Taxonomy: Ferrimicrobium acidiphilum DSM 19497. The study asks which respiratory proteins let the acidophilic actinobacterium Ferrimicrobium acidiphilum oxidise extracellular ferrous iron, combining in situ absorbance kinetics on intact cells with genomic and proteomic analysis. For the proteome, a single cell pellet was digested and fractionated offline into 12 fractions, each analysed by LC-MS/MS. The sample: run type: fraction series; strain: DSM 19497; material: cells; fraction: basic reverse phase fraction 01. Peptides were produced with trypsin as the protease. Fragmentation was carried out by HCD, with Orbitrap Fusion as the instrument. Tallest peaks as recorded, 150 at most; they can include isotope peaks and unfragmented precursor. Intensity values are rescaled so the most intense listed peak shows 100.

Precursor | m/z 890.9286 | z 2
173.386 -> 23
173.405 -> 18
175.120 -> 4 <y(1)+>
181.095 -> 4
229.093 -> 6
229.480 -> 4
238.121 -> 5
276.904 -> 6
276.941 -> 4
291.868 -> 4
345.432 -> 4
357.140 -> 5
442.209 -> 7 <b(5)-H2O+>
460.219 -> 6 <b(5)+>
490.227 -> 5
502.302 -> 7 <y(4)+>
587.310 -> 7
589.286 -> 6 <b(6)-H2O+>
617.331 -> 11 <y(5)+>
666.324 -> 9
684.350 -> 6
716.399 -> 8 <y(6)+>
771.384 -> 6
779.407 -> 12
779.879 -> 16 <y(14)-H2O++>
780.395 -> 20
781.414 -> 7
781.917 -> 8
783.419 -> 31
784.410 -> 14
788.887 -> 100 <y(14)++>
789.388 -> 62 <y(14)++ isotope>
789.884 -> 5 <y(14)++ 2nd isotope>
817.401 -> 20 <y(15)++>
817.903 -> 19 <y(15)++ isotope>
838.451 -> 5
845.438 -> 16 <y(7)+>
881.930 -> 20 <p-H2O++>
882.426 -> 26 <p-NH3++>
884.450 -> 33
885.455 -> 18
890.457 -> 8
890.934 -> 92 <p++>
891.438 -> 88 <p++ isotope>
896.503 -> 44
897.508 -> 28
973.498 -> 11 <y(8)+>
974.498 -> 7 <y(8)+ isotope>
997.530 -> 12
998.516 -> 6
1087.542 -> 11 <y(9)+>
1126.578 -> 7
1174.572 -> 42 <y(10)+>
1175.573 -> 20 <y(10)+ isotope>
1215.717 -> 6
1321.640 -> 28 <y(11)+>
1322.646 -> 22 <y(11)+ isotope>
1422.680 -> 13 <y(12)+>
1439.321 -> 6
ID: FGPGTFSNQEVDDIVR (0.99)
Modified residues: none | Monoisotopic mass: 1779.8428 Da | Share of listed intensity explained: 64% | Backbone bonds with an ion: 12 of 15 | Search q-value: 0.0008 | Source protein: Menaquinol-cytochrome c reductase cytochrome c subunit (qcrC, A0A0D8FWD7) | Species: Ferrimicrobium acidiphilum | Precursor neutral mass: 1779.843 Da